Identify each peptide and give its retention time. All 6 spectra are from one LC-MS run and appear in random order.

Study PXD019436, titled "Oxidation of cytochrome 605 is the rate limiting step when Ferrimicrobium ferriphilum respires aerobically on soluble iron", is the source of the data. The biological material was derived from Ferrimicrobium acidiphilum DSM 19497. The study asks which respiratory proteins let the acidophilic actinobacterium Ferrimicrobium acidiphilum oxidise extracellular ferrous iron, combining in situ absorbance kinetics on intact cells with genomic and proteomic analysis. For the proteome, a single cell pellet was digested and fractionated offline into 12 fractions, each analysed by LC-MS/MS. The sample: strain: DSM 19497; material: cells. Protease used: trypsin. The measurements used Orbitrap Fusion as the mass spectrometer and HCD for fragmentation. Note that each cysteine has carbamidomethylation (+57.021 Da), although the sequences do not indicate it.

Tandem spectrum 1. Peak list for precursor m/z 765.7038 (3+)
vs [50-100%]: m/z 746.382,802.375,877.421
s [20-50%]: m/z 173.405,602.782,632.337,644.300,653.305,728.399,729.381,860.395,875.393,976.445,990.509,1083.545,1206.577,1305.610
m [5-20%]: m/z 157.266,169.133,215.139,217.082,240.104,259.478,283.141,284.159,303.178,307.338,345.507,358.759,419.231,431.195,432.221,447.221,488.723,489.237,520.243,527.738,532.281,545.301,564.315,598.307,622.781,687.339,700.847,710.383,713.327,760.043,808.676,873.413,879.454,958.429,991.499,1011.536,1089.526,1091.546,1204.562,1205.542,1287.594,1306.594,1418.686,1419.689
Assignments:
y2 +QR: 303.178
y3 +E: 432.221
y4 +I: 545.301
y5 +S: 632.337
y6 +N: 746.382
y7 +M: 877.421
y8 +L: 990.509
y9 +T: 1091.546
y10 +D: 1206.577
b7: 875.393
b8 +T: 976.445
b8++: 488.723
b9 +I: 1089.526
b10 +D: 1204.562
b10++: 602.782
b11 +T: 1305.610
b11++: 653.305
b12 +L: 1418.686
y7-NH3: 860.395
b8-H2O: 958.429
b11-H2O: 1287.594
b11-H2O++: 644.300
b12-H2O++: 700.847
int. IT: 215.139
int. DT: 217.082
b12 isotope: 1419.689
Peptide matches:
  M[+15.9949]DDDRLITIDTLMNSIEQR, 0.99
RT: 42.6 min

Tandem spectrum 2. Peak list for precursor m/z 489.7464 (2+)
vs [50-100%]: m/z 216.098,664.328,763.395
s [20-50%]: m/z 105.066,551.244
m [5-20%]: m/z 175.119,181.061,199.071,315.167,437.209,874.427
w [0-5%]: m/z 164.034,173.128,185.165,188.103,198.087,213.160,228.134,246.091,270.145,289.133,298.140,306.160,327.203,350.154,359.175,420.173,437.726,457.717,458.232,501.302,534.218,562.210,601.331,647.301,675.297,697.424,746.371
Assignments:
y1 +R: 175.119
y2 +M: 306.160
y4 +NM: 551.244
y5 +L: 664.328
y6 +V: 763.395
b2 +SQ: 216.098
b3 +V: 315.167
y2-NH3: 289.133
y3-NH3: 420.173
y4-NH3: 534.218
y5-NH3: 647.301
y6-NH3: 746.371
y7-NH3: 874.427
b2-H2O: 198.087
b2-NH3: 199.071
b3-NH3: 298.140
a2: 188.103
int. VL-CO: 185.165
int. VL: 213.160
int. QV: 228.134
int. NM: 246.091
int. VLN: 327.203
int. LNM: 359.175
Peptide matches:
  SQVLNMMR, 0.99
RT: 26.1 min

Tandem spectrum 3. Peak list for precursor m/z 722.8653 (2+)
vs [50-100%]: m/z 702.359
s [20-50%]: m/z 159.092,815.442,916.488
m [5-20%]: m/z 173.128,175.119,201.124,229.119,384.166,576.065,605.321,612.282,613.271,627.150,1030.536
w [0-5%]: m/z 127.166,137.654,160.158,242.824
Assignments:
y1 +R: 175.119
y6: 702.359
y7 +L: 815.442
y8 +T: 916.488
y9 +N: 1030.536
b2 +DL: 229.119
b5-H2O: 612.282
b5-NH3: 613.271
a2: 201.124
Imm-W: 159.092
Peptide matches:
  DLWNTLPPFADR, 0.99
RT: 64.1 min

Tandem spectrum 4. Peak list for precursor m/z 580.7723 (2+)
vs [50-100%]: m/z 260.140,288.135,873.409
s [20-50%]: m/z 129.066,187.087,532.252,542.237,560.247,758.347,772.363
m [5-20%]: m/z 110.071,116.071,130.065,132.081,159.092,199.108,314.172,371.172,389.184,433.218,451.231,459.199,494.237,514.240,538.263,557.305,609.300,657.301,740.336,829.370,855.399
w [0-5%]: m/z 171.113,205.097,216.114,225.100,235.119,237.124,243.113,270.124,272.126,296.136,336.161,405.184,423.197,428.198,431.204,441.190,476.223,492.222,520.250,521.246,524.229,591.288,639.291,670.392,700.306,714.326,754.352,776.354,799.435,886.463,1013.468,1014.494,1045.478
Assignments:
y1 +P: 116.071
y3 +PT: 314.172
y4 +H: 451.231
y5 +S: 538.263
y6 +A: 609.300
y7 +Y: 772.363
y8 +T: 873.409
b2 +TW: 288.135
b3 +T: 389.184
b9: 1045.478
y2-H2O: 199.108
y4-H2O: 433.218
y5-H2O: 520.250
y6-H2O: 591.288
y7-H2O: 754.352
y8-H2O: 855.399
y9-H2O++: 521.246
b2-H2O: 270.124
b3-H2O: 371.172
b7-H2O: 829.370
b9-H2O++: 514.240
a2: 260.140
int. SH: 225.100
int. HP: 235.119
int. ASH: 296.136
int. SHPT: 423.197
int. YASH: 459.199
Imm-H: 110.071
Imm-W: 159.092
Peptide matches:
  TWTYASHPTP, 0.99
Likely co-fragmented peptide: FGASELPTSPR/2 at m/z 581.30, with b2 205.097, y5 557.305, y6 670.392, y7 799.435, y8 886.463
RT: 26.1 min

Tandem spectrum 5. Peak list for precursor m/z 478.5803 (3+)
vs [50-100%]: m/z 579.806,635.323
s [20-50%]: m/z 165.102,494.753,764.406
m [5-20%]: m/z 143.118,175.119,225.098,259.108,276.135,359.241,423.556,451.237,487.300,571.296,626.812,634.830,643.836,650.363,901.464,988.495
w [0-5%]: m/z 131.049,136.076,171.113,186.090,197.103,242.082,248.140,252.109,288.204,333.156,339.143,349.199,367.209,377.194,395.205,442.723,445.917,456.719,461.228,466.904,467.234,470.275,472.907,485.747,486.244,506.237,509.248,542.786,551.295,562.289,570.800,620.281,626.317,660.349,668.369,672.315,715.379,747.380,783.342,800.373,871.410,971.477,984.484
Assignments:
y1 +R: 175.119
y2 +L: 288.204
y3 +A: 359.241
y4 +Q: 487.300
y5 +Y: 650.363
y6 +N: 764.406
y7 +H: 901.464
y7++: 451.237
y8 +S: 988.495
y8++: 494.753
y9++ +I: 551.295
y10++ +G: 579.806
y11++ +Q: 643.836
b2 +FQ: 276.135
b3 +G: 333.156
y4-NH3: 470.275
y6-NH3: 747.380
y7-NH3++: 442.723
y8-NH3: 971.477
y8-H2O++: 485.747
y8-NH3++: 486.244
y9-NH3++: 542.786
y10-H2O++: 570.800
y10-NH3++: 571.296
y11-H2O++: 634.830
y11-NH3++: 635.323
b2-NH3: 259.108
a2: 248.140
p-NH3+++: 472.907
int. GI-CO: 143.118
int. GI: 171.113
int. SH-CO: 197.103
int. SH: 225.098
int. HN: 252.109
int. SHN: 339.143
int. GISH: 395.205
Imm-Y: 136.076
Peptide matches:
  FQGISHNYQALR, 0.99
RT: 23.8 min

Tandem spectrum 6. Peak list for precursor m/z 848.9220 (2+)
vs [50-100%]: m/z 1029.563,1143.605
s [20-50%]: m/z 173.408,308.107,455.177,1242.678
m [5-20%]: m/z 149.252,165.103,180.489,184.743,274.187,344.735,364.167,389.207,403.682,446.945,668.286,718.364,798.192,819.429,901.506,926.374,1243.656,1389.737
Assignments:
y2 +VR: 274.187
y3 +D: 389.207
y6 +TLD: 718.364
y7 +T: 819.429
y9 +PL: 1029.563
y10 +N: 1143.605
y11 +V: 1242.678
y12 +F: 1389.737
b2 +FC: 308.107
b3 +F: 455.177
b5 +VN: 668.286
Peptide matches:
  FCFVNPLTTLDDVR, 0.99
RT: 46.2 min